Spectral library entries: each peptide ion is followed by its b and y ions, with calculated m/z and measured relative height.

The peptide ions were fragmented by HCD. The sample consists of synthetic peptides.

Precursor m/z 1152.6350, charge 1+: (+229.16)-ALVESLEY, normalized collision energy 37
301.207 789 b1+
414.291 999 b2+
513.360 450 b3+
642.402 480 b4+
729.434 360 b5+
842.518 60 b6+
971.561 40 b7+

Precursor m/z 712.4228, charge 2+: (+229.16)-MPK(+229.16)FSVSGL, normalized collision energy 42
132.102 80 y1+
189.123 90 y2+
276.155 50 y3+
361.211 999 b1+
458.263 60 b2+
481.799 270 b4++
525.315 649 b5++
574.849 150 b6++
618.365 150 b7++
646.875 60 b8++
815.521 30 b3+
962.590 50 b4+
966.582 100 y7+
1049.622 40 b5+
1063.635 480 y8+

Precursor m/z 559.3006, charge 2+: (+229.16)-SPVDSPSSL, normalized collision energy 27
132.102 60 y1+
219.134 290 y2+
317.202 30 b1+
403.219 340 y4+
490.251 40 y5+
513.323 160 b3+
628.350 350 b4+
715.382 999 b5+
899.467 280 b7+
986.499 90 b8+

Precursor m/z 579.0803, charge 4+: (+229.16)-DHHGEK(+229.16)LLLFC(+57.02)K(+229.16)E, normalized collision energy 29
148.060 80 y1+
310.161 140 b3++
333.178 50 y3++
338.672 110 b4++
345.197 500 b1+
388.217 180 b6+++
403.193 90 b5++
406.712 90 y4++
425.912 769 b7+++
463.607 999 b8+++
482.256 320 b2+
501.301 829 b9+++
505.318 300 y2+
550.324 280 b10+++
581.822 60 b6++
603.668 90 b11+++
611.355 240 y11+++
638.364 90 b7++
657.041 290 y12+++
665.349 519 y3+
694.906 180 b8++
722.754 40 b12+++
751.448 180 b9++
754.967 80 y8++
812.417 480 y4+
819.489 60 y9++
824.982 70 b10++
847.999 360 y10++
925.501 220 y5+
1038.586 50 y6+

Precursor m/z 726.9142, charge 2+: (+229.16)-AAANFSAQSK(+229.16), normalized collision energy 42
301.207 999 b1+
372.244 789 b2+
376.276 819 y1+
443.282 500 b3+
463.308 529 y2+
557.324 709 b4+
591.366 270 y3+
662.403 240 y4+
704.393 310 b5+
749.435 350 y5+
791.425 280 b6+
990.521 180 b8+
1010.547 150 y7+
1081.584 150 y8+

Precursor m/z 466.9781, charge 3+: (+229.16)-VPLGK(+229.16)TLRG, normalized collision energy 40
232.140 20 y2+
329.239 649 b1+
345.224 20 y3+
426.291 20 b2+
430.779 50 y6++
446.272 20 y4+
477.331 190 b5++
487.321 30 y7++
527.855 240 b6++
535.848 999 y8++
539.375 20 b3+
584.397 60 b7++
860.552 20 y6+
973.636 20 y7+
1070.688 60 y8+

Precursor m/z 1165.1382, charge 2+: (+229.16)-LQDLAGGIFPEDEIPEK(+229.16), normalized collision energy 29
343.254 120 b1+
376.276 260 y1+
471.313 90 b2+
505.318 20 y2+
586.340 370 b3+
602.371 999 y3+
699.424 180 b4+
715.455 110 y4+
770.461 230 b5+
827.482 110 b6+
844.498 180 y5+
884.504 180 b7+
959.525 70 y6+
997.588 320 b8+
1088.567 30 y7+
1144.656 400 b9+
1185.620 330 y8+
1332.688 180 y9+
1370.752 40 b11+
1445.773 20 y10+
1485.779 140 b12+
1502.794 50 y11+
1559.815 90 y12+
1614.821 100 b13+
1630.853 50 y13+
1727.905 160 b14+
1743.937 60 y14+
1858.964 20 y15+
1954.001 20 b16+
1987.022 20 y16+

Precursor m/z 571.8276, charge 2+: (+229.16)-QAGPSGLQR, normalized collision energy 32
175.119 769 y1+
358.229 629 b1+
429.266 400 b2+
473.283 70 y4+
486.287 350 b3+
657.368 250 y6+
670.372 220 b5+
714.389 609 y7+
727.394 819 b6+
785.426 999 y8+
840.478 769 b7+
968.536 639 b8+

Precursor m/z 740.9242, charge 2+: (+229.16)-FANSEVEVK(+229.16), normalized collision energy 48
376.276 609 y1+
377.239 999 b1+
448.276 410 b2+
475.344 300 y2+
562.319 380 b3+
604.387 130 y3+
649.351 240 b4+
703.455 80 y4+
778.393 519 b5+
877.462 120 b6+
919.530 30 y6+
1006.504 110 b7+
1033.573 10 y7+

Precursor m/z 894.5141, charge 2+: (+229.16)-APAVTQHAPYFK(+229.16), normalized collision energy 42
301.207 919 b1+
376.276 430 y1+
398.260 120 b2+
469.297 380 b3+
523.344 340 y2+
568.366 340 b4+
669.413 180 b5+
686.407 220 y3+
783.460 999 y4+
797.472 320 b6+
854.497 300 y5+
934.531 200 b7+
991.556 100 y6+
1005.568 80 b8+